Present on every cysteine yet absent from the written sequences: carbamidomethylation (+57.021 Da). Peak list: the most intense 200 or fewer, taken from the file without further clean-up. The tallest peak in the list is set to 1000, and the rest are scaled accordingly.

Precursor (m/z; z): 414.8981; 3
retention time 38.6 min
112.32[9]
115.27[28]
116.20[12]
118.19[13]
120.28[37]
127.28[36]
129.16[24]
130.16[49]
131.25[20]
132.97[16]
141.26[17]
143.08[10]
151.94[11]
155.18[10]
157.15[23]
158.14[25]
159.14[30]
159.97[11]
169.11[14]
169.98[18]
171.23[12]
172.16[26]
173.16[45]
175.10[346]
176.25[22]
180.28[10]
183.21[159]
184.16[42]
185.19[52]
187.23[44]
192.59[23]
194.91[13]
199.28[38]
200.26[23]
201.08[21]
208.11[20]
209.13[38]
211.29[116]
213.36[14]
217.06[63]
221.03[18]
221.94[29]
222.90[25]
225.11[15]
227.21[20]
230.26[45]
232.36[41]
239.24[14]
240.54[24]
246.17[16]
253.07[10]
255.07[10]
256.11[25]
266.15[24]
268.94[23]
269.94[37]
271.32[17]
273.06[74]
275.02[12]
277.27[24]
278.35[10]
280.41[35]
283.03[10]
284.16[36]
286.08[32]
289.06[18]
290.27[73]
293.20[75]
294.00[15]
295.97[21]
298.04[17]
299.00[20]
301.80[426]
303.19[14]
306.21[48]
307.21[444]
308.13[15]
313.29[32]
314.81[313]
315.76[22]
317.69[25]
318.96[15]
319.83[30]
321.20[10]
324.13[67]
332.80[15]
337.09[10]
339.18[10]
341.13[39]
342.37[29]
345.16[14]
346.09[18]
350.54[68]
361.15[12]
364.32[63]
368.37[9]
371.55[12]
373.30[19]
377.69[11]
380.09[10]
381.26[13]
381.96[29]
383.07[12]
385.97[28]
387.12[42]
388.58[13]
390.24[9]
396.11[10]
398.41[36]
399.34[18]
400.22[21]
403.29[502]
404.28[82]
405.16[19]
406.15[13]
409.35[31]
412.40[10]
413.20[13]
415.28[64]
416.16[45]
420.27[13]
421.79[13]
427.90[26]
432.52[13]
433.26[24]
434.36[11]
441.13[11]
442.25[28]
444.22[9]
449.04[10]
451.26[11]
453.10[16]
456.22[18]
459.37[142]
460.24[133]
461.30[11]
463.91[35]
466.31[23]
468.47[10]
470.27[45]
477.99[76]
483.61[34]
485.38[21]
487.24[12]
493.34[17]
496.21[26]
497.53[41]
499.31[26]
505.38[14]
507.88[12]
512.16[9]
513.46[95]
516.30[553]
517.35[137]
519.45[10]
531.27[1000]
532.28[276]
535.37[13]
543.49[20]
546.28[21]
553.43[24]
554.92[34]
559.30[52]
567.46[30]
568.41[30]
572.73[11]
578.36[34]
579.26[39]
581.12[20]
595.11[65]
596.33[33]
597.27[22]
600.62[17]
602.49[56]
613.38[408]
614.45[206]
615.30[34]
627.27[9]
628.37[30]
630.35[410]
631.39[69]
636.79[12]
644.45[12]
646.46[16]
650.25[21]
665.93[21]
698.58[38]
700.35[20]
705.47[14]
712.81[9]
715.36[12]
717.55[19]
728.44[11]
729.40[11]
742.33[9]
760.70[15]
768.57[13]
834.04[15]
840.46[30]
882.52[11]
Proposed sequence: ASRTDVPLLDR [99%]
Modifications: none
Precursor mass error: -0.3 ppm
Explained intensity: 44%
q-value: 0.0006
Neutral mass: 1241.672 Da
Labelled peaks:
159.14  b2+
175.10  y1+
307.21  y5++
403.29  y3+
404.28  y3+ M+1
516.30  y4+
517.35  y4+ M+1
531.27  b5+
532.28  b5+ M+1
613.38  y5+
614.45  y5+ M+1
630.35  b6+
631.39  b6+ M+1
840.46  b8+

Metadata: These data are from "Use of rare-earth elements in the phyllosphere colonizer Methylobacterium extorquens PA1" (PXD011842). In terms of species, the sample is from Methylorubrum extorquens PA1. Experimental condition: strain: PA1; material: bacterial cells. The enzyme used for digestion was trypsin. Instrument: Orbitrap Fusion, HCD. MS2 resolution: low (0.5 m/z tolerance).